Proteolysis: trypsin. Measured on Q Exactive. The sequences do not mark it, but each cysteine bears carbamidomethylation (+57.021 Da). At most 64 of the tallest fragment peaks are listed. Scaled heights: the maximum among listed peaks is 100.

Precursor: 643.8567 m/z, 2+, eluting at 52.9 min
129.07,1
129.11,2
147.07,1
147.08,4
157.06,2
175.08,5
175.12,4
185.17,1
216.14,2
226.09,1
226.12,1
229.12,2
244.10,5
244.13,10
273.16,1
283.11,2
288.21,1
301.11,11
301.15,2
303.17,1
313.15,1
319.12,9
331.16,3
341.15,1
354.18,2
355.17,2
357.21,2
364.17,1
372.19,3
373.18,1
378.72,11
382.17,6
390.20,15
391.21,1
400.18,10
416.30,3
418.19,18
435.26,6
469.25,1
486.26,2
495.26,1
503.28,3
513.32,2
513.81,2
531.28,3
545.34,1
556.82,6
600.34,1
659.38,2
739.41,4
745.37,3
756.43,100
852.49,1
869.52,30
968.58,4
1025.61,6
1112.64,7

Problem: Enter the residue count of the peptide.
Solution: Peptide length = 12 residues.

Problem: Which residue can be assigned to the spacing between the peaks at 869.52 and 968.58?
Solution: A gap of 99.06 fits valine (V), residue mass 99.07.

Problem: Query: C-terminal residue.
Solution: Arginine (R)

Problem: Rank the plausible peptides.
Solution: SSSGVIPNEKIR
Confidence: almost certain, 99%

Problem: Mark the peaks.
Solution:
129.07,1 none
129.11,2 none
147.07,1 none
147.08,4 none
157.06,2 none
175.08,5 none
175.12,4 none
185.17,1 none
216.14,2 none
226.09,1 none
226.12,1 none
229.12,2 none
244.10,5 none
244.13,10 none
273.16,1 none
283.11,2 none
288.21,1 none
301.11,11 b4-H2O+
301.15,2 none
303.17,1 none
313.15,1 none
319.12,9 b4+
331.16,3 SSGV internal
341.15,1 none
354.18,2 NEK-H2O internal
355.17,2 none
357.21,2 SGVI internal
364.17,1 none
372.19,3 NEK internal
373.18,1 none
378.72,11 y6++
382.17,6 none
390.20,15 a5+
391.21,1 none
400.18,10 b5-H2O+
416.30,3 y3+
418.19,18 b5+
435.26,6 y7++
469.25,1 none
486.26,2 none
495.26,1 none
503.28,3 a6+
513.32,2 none
513.81,2 none
531.28,3 b6+
545.34,1 y4+
556.82,6 y10++
600.34,1 y11++
659.38,2 y5+
739.41,4 y6-NH3+
745.37,3 none
756.43,100 y6+
852.49,1 y7-NH3+
869.52,30 y7+
968.58,4 y8+
1025.61,6 y9+
1112.64,7 y10+

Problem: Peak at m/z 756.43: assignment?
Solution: The peak at m/z 756.43 belongs to y6+, i.e. the last 6 residues (PNEKIR), charge 1+.